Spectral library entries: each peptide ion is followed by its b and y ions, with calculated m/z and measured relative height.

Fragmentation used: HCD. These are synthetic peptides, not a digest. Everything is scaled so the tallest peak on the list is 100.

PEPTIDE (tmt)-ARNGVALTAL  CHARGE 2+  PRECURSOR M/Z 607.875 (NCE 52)
m/z 132.102 I 100 <y(1)>
m/z 203.139 I 44 <y(2)>
m/z 301.207 I 63 <b(1)>
m/z 364.224 I 93 <b(5)^2>
m/z 399.743 I 90 <b(6)^2>
m/z 457.308 I 22 <b(2)>
m/z 542.327 I 15 <b(9)^2>
m/z 571.351 I 17 <b(3)>
m/z 628.373 I 46 <b(4)>
m/z 727.441 I 68 <b(5)>
m/z 798.478 I 54 <b(6)>

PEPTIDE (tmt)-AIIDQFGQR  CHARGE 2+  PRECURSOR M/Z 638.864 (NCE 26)
m/z 175.119 I 18 <y(1)>
m/z 301.207 I 26 <b(1)>
m/z 303.178 I 1 <y(2)>
m/z 360.199 I 3 <y(3)>
m/z 414.291 I 21 <b(2)>
m/z 507.267 I 4 <y(4)>
m/z 527.375 I 13 <b(3)>
m/z 635.326 I 93 <y(5)>
m/z 642.402 I 100 <b(4)>
m/z 750.353 I 8 <y(6)>
m/z 770.461 I 21 <b(5)>
m/z 863.437 I 16 <y(7)>
m/z 917.529 I 13 <b(6)>
m/z 974.551 I 8 <b(7)>
m/z 976.521 I 19 <y(8)>
m/z 1102.609 I 12 <b(8)>

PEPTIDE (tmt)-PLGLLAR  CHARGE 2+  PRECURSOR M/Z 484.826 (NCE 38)
m/z 175.119 I 100 <y(1)>
m/z 246.156 I 7 <y(2)>
m/z 359.240 I 5 <y(3)>
m/z 440.307 I 13 <b(2)>
m/z 472.324 I 3 <y(4)>
m/z 497.328 I 52 <b(3)>
m/z 529.346 I 19 <y(5)>
m/z 610.413 I 93 <b(4)>
m/z 642.430 I 14 <y(6)>
m/z 723.497 I 56 <b(5)>
m/z 794.534 I 27 <b(6)>

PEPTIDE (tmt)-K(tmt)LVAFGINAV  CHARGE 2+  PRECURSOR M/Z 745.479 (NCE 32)
m/z 118.086 I 1 <y(1)>
m/z 189.123 I 4 <y(2)>
m/z 303.166 I 6 <y(3)>
m/z 509.347 I 19 <b(5)^2>
m/z 537.857 I 76 <b(6)^2>
m/z 587.428 I 6 <b(1)>
m/z 594.399 I 56 <b(7)^2>
m/z 620.340 I 1 <y(6)>
m/z 651.421 I 100 <b(8)^2>
m/z 686.939 I 46 <b(9)^2>
m/z 700.512 I 5 <b(2)>
m/z 799.581 I 9 <b(3)>
m/z 870.618 I 9 <b(4)>
m/z 1017.686 I 6 <b(5)>
m/z 1074.708 I 10 <b(6)>
m/z 1187.792 I 7 <b(7)>
m/z 1301.835 I 1 <b(8)>

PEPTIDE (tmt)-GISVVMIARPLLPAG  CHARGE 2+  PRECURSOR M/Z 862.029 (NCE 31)
m/z 244.129 I 40 <y(3)>
m/z 400.276 I 40 <b(2)>
m/z 487.308 I 20 <b(3)>
m/z 578.857 I 40 <b(9)^2>
m/z 586.376 I 40 <b(4)>
m/z 685.445 I 20 <b(5)>
m/z 740.468 I 100 <b(12)^2>
m/z 816.485 I 20 <b(6)>
m/z 824.513 I 20 <b(14)^2>
m/z 1038.613 I 20 <y(10)>
m/z 1137.681 I 40 <y(11)>
m/z 1323.782 I 40 <y(13)>